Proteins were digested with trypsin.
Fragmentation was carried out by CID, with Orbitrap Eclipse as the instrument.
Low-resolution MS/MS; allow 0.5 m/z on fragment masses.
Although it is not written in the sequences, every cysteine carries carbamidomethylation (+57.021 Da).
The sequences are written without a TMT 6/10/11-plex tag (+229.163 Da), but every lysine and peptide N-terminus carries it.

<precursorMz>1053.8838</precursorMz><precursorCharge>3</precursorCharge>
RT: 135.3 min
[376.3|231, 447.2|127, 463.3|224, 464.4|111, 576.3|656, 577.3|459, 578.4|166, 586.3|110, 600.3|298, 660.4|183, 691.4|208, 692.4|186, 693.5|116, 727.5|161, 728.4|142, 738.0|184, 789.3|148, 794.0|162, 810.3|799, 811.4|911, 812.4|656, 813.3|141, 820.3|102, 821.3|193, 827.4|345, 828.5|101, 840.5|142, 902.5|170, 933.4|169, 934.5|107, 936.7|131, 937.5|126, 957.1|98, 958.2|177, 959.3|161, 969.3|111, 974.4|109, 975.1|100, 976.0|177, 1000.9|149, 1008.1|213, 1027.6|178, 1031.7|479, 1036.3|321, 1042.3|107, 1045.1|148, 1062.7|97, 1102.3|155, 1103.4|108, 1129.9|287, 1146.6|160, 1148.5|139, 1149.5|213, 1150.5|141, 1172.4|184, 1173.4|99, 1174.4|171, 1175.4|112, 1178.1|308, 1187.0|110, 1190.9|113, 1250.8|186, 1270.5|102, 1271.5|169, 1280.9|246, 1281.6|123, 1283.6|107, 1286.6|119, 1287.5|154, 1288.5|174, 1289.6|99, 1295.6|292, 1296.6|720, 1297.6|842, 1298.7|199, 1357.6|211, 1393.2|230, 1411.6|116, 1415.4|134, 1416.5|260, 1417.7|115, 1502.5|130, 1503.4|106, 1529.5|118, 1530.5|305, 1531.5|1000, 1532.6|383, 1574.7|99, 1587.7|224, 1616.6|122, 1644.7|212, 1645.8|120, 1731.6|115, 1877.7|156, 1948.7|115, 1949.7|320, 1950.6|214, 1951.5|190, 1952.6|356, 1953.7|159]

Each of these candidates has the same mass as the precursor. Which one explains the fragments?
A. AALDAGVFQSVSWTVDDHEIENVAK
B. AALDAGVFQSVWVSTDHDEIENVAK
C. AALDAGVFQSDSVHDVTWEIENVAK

B, AALDAGVFQSVWVSTDHDEIENVAK. Tally of matched b and y ions: 18 for A, 20 for B and 17 for C.

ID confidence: very high, 99%
Fragment matches: y1 (376.3) | y2 (447.2) | y4 (660.4) | y5 (789.3) | y6 (902.5) | y7 (1031.7) | y8 (1146.6) | y9 (1283.6) | y12^2 (794.0) | y14^2 (936.7) | y19^3 (811.4) | y21^2 (1280.9) | b4 (600.3) | b7 (827.4) | b8 (974.4) | b11 (1288.5) | b12^2 (738.0) | b19^2 (1129.9) | b21^2 (1250.8) | b23^2 (1357.6) | b7 13C (828.5) | b11 13C (1289.6)